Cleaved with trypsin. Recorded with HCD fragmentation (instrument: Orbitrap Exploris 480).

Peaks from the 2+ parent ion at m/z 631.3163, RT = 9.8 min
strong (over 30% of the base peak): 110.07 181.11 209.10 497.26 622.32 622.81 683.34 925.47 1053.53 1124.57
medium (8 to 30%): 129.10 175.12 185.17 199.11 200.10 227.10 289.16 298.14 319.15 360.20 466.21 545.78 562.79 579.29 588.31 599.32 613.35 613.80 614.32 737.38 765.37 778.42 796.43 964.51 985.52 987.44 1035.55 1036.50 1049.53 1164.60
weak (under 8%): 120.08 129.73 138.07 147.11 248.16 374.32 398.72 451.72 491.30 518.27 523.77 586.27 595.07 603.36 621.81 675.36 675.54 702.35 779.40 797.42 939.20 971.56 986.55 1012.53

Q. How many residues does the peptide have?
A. Peptide length = 11 residues.

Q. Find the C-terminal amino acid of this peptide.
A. It is arginine (R).

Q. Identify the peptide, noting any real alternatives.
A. HAQELWHAGGR
Certainty: secure, 99%
Alternative assignments: none close

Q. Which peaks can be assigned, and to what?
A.
110.07	immonium H
175.12	y1
181.11	a2
200.10	int. AQ
209.10	b2
289.16	y3
319.15	b3-H2O
360.20	y4
398.72	y7++
451.72	b7++
466.21	b4
497.26	y5
518.27	y9-H2O++
562.79	y10++
579.29	b5
622.32	precursor-H2O++
622.81	precursor-NH3++
683.34	y6
737.38	a6
765.37	b6
779.40	y7-NH3
796.43	y7
925.47	y8
1036.50	y9-NH3
1053.53	y9
1124.57	y10

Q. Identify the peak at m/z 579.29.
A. At m/z 579.29 the ion is b5, which denotes the first 5 residues (HAQEL), charge 1+.